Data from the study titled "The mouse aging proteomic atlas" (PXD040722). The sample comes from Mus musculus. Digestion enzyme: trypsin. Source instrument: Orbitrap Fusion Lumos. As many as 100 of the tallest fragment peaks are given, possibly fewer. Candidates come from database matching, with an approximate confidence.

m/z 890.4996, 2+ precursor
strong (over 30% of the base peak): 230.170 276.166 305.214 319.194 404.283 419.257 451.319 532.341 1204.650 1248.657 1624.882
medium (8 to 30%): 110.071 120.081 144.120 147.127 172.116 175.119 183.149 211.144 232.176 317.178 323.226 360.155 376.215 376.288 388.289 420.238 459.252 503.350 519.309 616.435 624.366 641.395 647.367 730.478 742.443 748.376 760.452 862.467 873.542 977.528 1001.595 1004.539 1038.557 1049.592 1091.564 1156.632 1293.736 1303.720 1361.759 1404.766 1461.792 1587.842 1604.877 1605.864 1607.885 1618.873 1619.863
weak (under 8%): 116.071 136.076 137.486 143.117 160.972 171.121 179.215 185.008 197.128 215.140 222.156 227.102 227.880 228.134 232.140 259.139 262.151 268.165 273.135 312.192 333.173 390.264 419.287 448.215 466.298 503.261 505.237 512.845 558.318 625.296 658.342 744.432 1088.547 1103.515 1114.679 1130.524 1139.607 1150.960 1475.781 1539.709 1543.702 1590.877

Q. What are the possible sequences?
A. {"(+304.21)-NLPFDFTW(+3.99)K(+304.21)": "high"}

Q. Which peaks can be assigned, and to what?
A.
451.319  y1
641.395  y2
742.443  y3
1004.539  y5
1248.657  y7
419.257  b1
532.341  b2
1038.557  b6
1139.607  b7
624.366  y2-NH3
360.155  internal PFD
120.081  imm(F)
305.214  intact tag

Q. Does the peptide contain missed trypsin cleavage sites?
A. No site was missed.

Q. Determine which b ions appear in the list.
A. b1, b2, b6 and b7.

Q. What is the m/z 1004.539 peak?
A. m/z 1004.539 is labelled y5, which refers to the last 5 residues (DFTWK), charge 1+.